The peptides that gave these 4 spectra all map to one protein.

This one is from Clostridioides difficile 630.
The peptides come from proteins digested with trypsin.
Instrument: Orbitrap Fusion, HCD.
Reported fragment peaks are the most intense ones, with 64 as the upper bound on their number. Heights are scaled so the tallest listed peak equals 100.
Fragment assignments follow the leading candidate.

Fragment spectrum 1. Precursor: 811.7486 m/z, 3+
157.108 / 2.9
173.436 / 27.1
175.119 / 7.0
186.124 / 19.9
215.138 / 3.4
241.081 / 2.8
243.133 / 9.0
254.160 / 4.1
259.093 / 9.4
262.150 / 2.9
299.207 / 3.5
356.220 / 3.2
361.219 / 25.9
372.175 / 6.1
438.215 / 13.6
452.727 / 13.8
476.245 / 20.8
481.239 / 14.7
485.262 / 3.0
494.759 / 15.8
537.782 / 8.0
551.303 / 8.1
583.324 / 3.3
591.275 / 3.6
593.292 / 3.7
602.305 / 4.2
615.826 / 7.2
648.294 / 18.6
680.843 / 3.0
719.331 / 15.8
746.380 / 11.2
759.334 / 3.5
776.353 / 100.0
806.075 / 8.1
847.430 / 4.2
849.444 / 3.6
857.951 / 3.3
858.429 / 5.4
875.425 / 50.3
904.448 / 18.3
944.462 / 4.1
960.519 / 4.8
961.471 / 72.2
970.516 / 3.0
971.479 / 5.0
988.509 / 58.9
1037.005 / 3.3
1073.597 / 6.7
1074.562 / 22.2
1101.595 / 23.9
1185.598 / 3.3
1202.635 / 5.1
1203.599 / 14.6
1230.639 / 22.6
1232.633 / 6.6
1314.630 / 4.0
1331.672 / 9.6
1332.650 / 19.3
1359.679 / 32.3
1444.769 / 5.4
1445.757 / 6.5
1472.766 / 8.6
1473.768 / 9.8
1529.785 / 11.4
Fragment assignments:
mz,ion
776.353,y8
961.471,y10
988.509,b8
875.425,b7
1359.679,b11
361.219,y3
1101.595,b9
1230.639,b10
1074.562,y11
476.245,y4
186.124,int. GK
1332.650,y13
648.294,y6
904.448,y9
719.331,y7
494.759,b8(2+)
481.239,y10(2+)
1203.599,y12
452.727,y9(2+)
438.215,b7(2+)
1529.785,b13
746.380,b6
1473.768,b12 M+1
259.093,int. EE
243.133,int. EL
1472.766,b12
806.075,parent-NH3(3+)
551.303,b9(2+)
537.782,y11(2+)
615.826,b10(2+)
175.119,y1
1073.597,a9
372.175,int. LEE
1444.769,a12
1202.635,a10
971.479,b8-NH3
960.519,a8
847.430,a7
602.305,y12(2+)
254.160,b2
1314.630,y13-H2O
593.292,y12-H2O(2+)
849.444,b15-NH3(2+)
591.275,y5
759.334,y8-NH3
299.207,int. LGK
215.138,int. EL-CO
1037.005,b19(2+)
857.951,b15(2+)
583.324,b5
1185.598,y12-H2O
356.220,int. ELL
485.262,int. ELLE
157.108,y1-H2O
262.150,y2
241.081,int. EE-H2O
Call: RPEVTYELLEELGKGAGDDVSR [confident]

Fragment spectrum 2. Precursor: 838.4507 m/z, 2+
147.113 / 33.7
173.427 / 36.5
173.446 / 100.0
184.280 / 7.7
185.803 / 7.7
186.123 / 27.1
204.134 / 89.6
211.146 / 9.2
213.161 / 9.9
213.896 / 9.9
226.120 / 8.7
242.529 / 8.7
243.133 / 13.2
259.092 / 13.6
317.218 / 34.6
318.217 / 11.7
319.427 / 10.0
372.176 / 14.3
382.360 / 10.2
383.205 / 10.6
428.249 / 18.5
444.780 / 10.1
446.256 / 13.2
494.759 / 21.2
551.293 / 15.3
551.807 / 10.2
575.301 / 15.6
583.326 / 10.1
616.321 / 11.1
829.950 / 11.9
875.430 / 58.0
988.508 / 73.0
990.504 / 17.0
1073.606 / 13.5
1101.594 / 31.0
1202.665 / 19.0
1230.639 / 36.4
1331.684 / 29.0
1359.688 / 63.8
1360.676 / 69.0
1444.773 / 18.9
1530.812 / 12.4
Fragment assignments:
mz,ion
204.134,y2
988.508,b8
1359.688,b11
875.430,b7
1230.639,b10
317.218,y3
147.113,y1
1101.594,b9
1331.684,a11
186.123,y2-H2O
494.759,b8(2+)
428.249,y4-H2O
575.301,y5
551.293,b9(2+)
372.176,int. LEE
259.092,int. EE
1073.606,a9
243.133,int. EL
446.256,y4
829.950,parent-NH3(2+)
383.205,b3
583.326,b5
Call: RPEVTYELLEELGK [confident]

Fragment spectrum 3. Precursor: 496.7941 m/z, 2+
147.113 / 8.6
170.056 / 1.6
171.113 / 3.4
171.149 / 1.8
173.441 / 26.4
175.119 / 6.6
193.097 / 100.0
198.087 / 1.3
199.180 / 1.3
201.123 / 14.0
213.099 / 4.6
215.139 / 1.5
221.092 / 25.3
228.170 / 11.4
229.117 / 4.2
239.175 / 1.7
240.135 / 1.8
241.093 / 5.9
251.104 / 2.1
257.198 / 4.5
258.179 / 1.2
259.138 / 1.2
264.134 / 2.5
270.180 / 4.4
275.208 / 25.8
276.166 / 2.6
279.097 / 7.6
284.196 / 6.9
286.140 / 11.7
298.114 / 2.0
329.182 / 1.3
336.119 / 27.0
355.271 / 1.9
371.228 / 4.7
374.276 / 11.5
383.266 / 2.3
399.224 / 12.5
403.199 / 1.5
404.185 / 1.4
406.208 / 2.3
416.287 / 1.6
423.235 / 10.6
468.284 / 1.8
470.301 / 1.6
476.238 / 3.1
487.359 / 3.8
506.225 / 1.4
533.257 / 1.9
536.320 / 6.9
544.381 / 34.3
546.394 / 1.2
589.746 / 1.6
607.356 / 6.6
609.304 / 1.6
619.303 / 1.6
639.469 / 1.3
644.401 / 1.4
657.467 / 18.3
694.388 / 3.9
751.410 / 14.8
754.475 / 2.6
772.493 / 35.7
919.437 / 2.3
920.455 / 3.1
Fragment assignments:
mz,ion
193.097,a2
772.493,y7
544.381,y5
336.119,b3
275.208,y2
221.092,b2
657.467,y6
201.123,int. DI-CO
399.224,int. DIGL
286.140,int. DIG
374.276,y3
228.170,int. VK
147.113,y1
279.097,int. YD
284.196,int. IGL
257.198,y2-H2O
270.180,int. GLV
229.117,int. DI
487.359,y4
171.113,int. IG
754.475,y7-H2O
383.266,int. IGLV
251.104,int. YD-CO
468.284,y8(2+)
619.303,b6
506.225,b5
258.179,y2-NH3
Call: GYDIGLVKK [confident]

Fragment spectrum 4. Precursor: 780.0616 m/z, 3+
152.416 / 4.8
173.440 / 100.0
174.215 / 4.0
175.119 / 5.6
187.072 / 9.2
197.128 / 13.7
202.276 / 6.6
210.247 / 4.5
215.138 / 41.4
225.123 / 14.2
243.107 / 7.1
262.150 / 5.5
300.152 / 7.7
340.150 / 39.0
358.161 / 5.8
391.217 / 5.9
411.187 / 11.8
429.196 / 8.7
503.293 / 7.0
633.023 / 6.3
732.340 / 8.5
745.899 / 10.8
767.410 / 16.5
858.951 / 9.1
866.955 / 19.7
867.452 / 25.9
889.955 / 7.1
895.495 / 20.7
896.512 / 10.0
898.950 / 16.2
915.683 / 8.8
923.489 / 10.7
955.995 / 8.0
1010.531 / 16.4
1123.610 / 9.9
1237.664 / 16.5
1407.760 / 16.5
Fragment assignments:
mz,ion
215.138,a2
340.150,b3-H2O
867.452,y16-CH4SO(2+) M+1
895.495,y7
866.955,y16-CH4SO(2+)
1237.664,y10
1407.760,y12
767.410,y6
1010.531,y8
898.950,y16(2+)
225.123,b2-H2O
411.187,b4-H2O
1123.610,y9
187.072,int. DA
429.196,b4
889.955,y16-H2O(2+)
243.107,int. GGQ
503.293,y4
358.161,b3
175.119,y1
262.150,y2
Call: EIDALGGQM[Oxidation]GLNIDKTYIQSR [confident]

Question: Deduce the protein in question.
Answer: tRNA uridine 5-carboxymethylaminomethyl modification enzyme MnmG (mnmG, Q181S8).

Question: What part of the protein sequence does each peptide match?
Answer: EIDALGGQMGLNIDKTYIQSR (64-84), GYDIGLVKK (453-461), RPEVTYELLEELGK (515-528), RPEVTYELLEELGKGAGDDVSR (515-536).

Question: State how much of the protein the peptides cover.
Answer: 52 of 631 residues; coverage 8%.